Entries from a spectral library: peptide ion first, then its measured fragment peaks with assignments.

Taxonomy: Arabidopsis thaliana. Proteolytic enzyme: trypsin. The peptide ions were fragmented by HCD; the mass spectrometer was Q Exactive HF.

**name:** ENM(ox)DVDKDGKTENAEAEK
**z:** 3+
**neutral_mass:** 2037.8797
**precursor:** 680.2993
peak 674.297 / 1.00 p-H2O^3, peak 538.764 / 0.47 y10^2, peak 891.405 / 0.43 y8, peak 129.102 / 0.39 y1-H2O
peak 652.964 / 0.38, peak 147.113 / 0.33 y1, peak 661.318 / 0.25 y6, peak 488.144 / 0.24 b4-H2O
peak 717.838 / 0.24 y13^2, peak 668.624 / 0.22, peak 347.193 / 0.21 y3, peak 130.087 / 0.21 y1-NH3
peak 824.883 / 0.19 y15^2, peak 790.352 / 0.19 y7, peak 660.324 / 0.18 y12^2, peak 226.082 / 0.18 b2-H2O
peak 306.004 / 0.16, peak 373.118 / 0.16 b3-H2O, peak 898.405 / 0.15 y16^2, peak 637.285 / 0.14 y17^3
peak 544.276 / 0.14, peak 102.055 / 0.14 a1, peak 767.873 / 0.13 y14^2 13C, peak 658.964 / 0.13 p-CH4SO^3
peak 647.623 / 0.13, peak 596.276 / 0.12 y11^2, peak 668.297 / 0.12, peak 945.360 / 0.12 b8-H2O
peak 767.371 / 0.11 y14^2, peak 302.077 / 0.11, peak 258.145 / 0.11 y2-H2O, peak 276.156 / 0.11 y2
peak 186.124 / 0.10 GK internal, peak 244.092 / 0.10 b2, peak 963.372 / 0.09 b8, peak 480.018 / 0.09
peak 647.289 / 0.09, peak 866.402 / 0.08 y16-CH4SO^2, peak 476.235 / 0.08 y4, peak 471.119 / 0.08
//
Posterior probability: 99%

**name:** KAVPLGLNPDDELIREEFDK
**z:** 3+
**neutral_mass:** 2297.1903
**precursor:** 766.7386
peak 1000.504 / 1.00 y17^2, peak 299.208 / 0.60 b3, peak 129.102 / 0.37 y1-H2O, peak 183.149 / 0.31
peak 281.197 / 0.27 b3-H2O, peak 889.464 / 0.15, peak 895.445 / 0.14, peak 302.095 / 0.12
peak 147.113 / 0.11 y1, peak 1505.721 / 0.11 y12, peak 895.934 / 0.11, peak 495.292 / 0.11 PLGLN internal
peak 753.359 / 0.10 y12^2, peak 1050.036 / 0.10 y18^2, peak 271.213 / 0.09 a3, peak 409.209 / 0.09 y3
peak 200.140 / 0.09 b2, peak 667.338 / 0.08 y17^3, peak 1085.555 / 0.08 y19^2, peak 182.129 / 0.08 b2-H2O
peak 589.804 / 0.08 y9^2, peak 1002.547 / 0.08, peak 316.114 / 0.07, peak 700.364 / 0.07 y18^3
peak 120.081 / 0.07 F immonium, peak 647.319 / 0.07 y10^2, peak 991.992 / 0.07 y17-NH3^2, peak 761.063 / 0.07 p-NH3^3
peak 381.251 / 0.07 AVPL internal, peak 478.266 / 0.07, peak 863.936 / 0.07, peak 951.977 / 0.07 y16^2
peak 1103.597 / 0.07, peak 130.087 / 0.07 y1-NH3, peak 268.166 / 0.06 AVP internal, peak 183.113 / 0.06 b2-NH3
peak 1077.055 / 0.06, peak 927.449 / 0.06, peak 101.108 / 0.04 a1, peak 512.236 / 0.04
//
Posterior probability: 99%